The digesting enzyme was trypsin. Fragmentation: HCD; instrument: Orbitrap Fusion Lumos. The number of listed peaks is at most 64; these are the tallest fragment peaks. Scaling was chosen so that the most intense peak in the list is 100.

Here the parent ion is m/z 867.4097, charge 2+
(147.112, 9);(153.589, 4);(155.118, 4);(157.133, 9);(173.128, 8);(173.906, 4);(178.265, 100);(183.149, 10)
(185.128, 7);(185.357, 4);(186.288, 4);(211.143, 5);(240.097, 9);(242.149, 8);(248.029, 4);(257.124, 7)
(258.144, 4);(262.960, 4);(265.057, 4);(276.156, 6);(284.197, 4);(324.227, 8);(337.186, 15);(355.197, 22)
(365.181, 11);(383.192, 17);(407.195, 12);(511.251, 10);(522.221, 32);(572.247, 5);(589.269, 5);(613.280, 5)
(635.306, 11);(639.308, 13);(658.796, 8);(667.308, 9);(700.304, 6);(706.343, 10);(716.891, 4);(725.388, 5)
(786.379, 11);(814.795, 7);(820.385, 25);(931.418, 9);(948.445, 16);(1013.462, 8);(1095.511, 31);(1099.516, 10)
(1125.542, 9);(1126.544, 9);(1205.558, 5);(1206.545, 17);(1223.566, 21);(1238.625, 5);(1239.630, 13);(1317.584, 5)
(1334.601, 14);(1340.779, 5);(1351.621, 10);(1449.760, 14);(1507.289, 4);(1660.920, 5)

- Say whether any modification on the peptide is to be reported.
  Yes, it bears cyclisation to pyroglutamate on the N-terminus.

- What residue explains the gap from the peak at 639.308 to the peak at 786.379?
  That is a gap of 147.071, so it matches phenylalanine (F) (residue mass 147.068).

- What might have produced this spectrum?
  (-17.03)-QASIQQFQNAIDMEK, 0.99

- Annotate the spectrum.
  - y1, 147.112
- y2, 276.156
- y3, 407.195
- y4, 522.221
- y5, 635.306
- y6, 706.343
- y7, 820.385
- y8, 948.445
- y9, 1095.511
- y10, 1223.566
- y11, 1351.621
- b4, 383.192
- b5, 511.251
- b6, 639.308
- b7, 786.379
- b10, 1099.516
- y2-H2O, 258.144
- y8-NH3, 931.418
- y10-H2O, 1205.558
- y10-NH3, 1206.545
- y11-NH3, 1334.601
- y11-H2O^2, 667.308
- b4-H2O, 365.181
- a4, 355.197
- internal-AI-CO, 157.133
- internal-AI, 185.128
- internal-IQ, 242.149
- internal-QQ, 257.124

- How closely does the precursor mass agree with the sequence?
  m/z calculated: 867.4118. Resulting error: -2.4 ppm.

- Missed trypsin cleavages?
  The peptide contains none.

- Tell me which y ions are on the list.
  y1, y2, y3, y4, y5, y6, y7, y8, y9, y10 and y11.

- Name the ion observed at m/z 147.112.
  The peak at m/z 147.112 is assigned to y1, which represents the last residue (K), charge 1+.